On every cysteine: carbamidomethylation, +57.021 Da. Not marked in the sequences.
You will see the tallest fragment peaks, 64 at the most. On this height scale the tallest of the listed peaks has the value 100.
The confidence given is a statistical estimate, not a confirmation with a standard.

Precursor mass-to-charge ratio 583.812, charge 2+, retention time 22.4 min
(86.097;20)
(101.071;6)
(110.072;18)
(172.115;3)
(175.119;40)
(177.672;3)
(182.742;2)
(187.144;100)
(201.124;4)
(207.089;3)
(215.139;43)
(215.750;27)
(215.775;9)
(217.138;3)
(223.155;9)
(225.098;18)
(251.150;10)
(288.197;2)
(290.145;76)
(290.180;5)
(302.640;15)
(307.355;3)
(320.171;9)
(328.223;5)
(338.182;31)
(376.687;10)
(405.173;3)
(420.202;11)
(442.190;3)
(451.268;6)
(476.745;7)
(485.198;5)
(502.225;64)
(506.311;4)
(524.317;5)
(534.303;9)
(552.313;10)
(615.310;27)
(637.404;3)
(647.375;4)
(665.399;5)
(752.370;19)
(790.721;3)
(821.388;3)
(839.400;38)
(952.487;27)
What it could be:
1. TIISHIPDDR (confidence 99%)
Theoretical neutral mass: 1165.6091 Da; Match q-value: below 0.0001; Precursor neutral mass: 1165.609 Da
Assignments:
- 86.097: Imm-L/I
- 110.072: Imm-H
- 175.119: y1+
- 187.144: a2+
- 201.124: int(IS)
- 207.089: int(SH-H2O)
- 215.139: b2+
- 223.155: int(HI-CO)
- 225.098: int(SH)
- 251.150: int(HI)
- 290.145: y2+
- 320.171: int(ISH-H2O)
- 328.223: b3+
- 338.182: int(ISH)
- 376.687: y6++
- 405.173: y3+
- 420.202: y7++
- 451.268: int(IISH)
- 476.745: y8++
- 485.198: y4-NH3+
- 502.225: y4+
- 524.317: a5+
- 534.303: b5-H2O+
- 552.313: b5+
- 615.310: y5+
- 637.404: a6+
- 665.399: b6+
- 752.370: y6+
- 821.388: y7-H2O+
- 839.400: y7+
- 952.487: y8+

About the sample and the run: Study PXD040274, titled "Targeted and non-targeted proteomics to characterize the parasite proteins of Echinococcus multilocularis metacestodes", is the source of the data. Sample species: Echinococcus multilocularis. Conditions of this sample: material: metacestode vesicle tissue; method: nanoLC C18, Q Exactive, data-dependent label-free. Digest: trypsin. The method of fragmentation was HCD.